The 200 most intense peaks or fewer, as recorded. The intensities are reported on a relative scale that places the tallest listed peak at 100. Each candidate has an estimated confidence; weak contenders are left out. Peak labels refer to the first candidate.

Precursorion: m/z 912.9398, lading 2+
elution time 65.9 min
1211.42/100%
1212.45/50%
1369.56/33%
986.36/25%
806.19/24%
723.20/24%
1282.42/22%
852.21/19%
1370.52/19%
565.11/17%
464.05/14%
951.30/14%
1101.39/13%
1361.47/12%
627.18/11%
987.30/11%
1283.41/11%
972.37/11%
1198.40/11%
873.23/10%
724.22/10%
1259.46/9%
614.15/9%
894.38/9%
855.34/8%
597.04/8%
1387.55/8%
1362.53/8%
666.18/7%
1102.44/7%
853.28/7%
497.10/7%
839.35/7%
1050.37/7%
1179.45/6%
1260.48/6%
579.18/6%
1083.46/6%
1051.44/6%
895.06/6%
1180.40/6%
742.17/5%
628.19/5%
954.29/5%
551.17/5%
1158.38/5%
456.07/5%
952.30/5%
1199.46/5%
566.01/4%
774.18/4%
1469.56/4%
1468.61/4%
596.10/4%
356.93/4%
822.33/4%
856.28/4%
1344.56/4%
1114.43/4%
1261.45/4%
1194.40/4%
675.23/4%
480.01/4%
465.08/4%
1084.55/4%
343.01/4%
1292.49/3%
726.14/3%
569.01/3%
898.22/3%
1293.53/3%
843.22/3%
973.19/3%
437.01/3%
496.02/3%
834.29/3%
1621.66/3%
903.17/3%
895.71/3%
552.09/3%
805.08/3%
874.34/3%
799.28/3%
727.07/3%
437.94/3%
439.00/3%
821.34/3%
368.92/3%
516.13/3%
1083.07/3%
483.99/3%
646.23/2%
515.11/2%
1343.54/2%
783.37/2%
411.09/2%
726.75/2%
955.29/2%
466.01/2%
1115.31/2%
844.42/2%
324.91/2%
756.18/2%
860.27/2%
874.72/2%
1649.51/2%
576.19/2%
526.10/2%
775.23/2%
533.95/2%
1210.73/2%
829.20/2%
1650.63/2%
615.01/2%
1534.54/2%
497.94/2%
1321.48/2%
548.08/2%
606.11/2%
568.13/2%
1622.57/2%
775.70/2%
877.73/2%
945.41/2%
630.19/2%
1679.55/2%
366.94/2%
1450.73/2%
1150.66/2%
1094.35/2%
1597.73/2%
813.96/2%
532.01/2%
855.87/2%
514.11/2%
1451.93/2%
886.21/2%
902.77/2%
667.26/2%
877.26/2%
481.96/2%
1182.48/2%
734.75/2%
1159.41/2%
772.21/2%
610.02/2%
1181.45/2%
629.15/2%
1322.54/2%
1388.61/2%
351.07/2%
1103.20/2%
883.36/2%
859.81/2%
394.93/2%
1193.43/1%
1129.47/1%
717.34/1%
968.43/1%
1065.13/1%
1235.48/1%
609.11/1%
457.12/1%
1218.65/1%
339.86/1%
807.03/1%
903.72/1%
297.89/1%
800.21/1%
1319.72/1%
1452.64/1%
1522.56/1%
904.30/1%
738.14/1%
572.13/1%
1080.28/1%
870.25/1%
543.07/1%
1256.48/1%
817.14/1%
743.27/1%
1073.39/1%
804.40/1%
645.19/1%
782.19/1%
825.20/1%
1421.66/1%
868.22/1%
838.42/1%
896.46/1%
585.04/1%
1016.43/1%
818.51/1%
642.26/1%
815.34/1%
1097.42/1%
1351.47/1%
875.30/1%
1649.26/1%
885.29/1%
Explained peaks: b3 356.93, b4 456.07, b4 isotope 457.12, y4 464.05, y4 isotope 465.08, a5 515.11, b5-NH3 526.10, b6-H2O 596.10, b6 614.15, b6 isotope 615.01, y5 627.18, y5 isotope 628.19, y6 742.17, y6 isotope 743.27, y14++ 799.28, b8-H2O 821.34, b8-NH3 822.33, b8 839.35, y8 986.36, y8 isotope 987.30, b10 1083.46, b10 isotope 1084.55, y9 1114.43, y9 isotope 1115.31, y10-NH3 1194.40, b11 1198.40, b11 isotope 1199.46, y10 1211.42, y10 isotope 1212.45, y11 1282.42, y11 isotope 1283.41, b12-H2O 1343.54, b12-NH3 1344.56, b12 1361.47, b12 isotope 1362.53, y12 1369.56, y12 isotope 1370.52, y13 1468.61, y13 isotope 1469.56, b14 1621.66, b14 isotope 1622.57
Shortlist:
1. LNEVSAPQPFDYPYGK [high]
Precursor mass error: -4.4 ppm | Cleavages seen: 11 of 15 | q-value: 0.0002 | Measured neutral mass: 1823.865 Da

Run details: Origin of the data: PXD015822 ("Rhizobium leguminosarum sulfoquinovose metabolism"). The sample originates from Rhizobium cf. leguminosarum. Whole-cell lysates in SDS buffer, acetone precipitation, urea/thiourea resuspension, TCEP reduction, chloroacetamide alkylation, overnight trypsin digestion, C18 StageTip cleanup; label-free DDA on LTQ Orbitrap Elite. The sample: material: whole cell lysate; treatment: sulfoquinovose. The digest was prepared with trypsin. Note that the data were acquired on LTQ Orbitrap Elite with CID fragmentation. The fragment scans are low resolution (about ±0.5 m/z).